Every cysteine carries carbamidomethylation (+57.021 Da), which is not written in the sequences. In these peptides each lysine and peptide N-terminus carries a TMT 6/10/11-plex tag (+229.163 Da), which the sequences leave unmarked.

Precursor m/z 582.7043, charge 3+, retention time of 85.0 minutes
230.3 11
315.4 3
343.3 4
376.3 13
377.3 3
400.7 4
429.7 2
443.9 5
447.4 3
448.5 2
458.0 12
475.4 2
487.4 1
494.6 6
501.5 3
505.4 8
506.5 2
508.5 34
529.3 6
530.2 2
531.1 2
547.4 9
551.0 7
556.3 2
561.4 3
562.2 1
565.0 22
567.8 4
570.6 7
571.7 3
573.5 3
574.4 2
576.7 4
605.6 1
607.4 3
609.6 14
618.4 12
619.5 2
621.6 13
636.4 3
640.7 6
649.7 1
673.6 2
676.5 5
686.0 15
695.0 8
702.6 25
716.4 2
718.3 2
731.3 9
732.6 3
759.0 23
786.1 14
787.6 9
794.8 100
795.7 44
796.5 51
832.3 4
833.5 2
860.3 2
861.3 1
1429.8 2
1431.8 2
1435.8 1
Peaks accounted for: b5^2+ 508.5, y8^2+ 702.6, b6^2+ 565.0, b8^2+ 686.0, y6^2+ 609.6, y1 376.3, b7^2+ 621.6, y3 618.4, y4 731.3, y2 505.4, b3 529.3, p-H2O^3+ 576.7, b1 343.3, y1 M+1 377.3, a1 315.4, b3 M+1 530.2, y3 M+1 619.5, y2 M+1 506.5
Putative IDs:
  LGEKEILEK - 0.99
Molecular formula: C71[13C]12H143N14[15N]3O22
Calculated monoisotopic mass: 1745.0907 Da
Cleavages seen: 6 of 8
Source protein: Actin-histidine N-methyltransferase (SETD3, Q86TU7)
Location: 469-477
Protein's organism: Homo sapiens
Precursor neutral mass: 1745.091 Da
Order not fixed by the main ion series: G2-E3, K4-E5

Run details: Taxon: Homo sapiens. Digestion enzyme: trypsin. For these measurements the instrument was Orbitrap Fusion and fragmentation was done by CID. Fragments were measured at unit resolution, so match them within 0.5 m/z.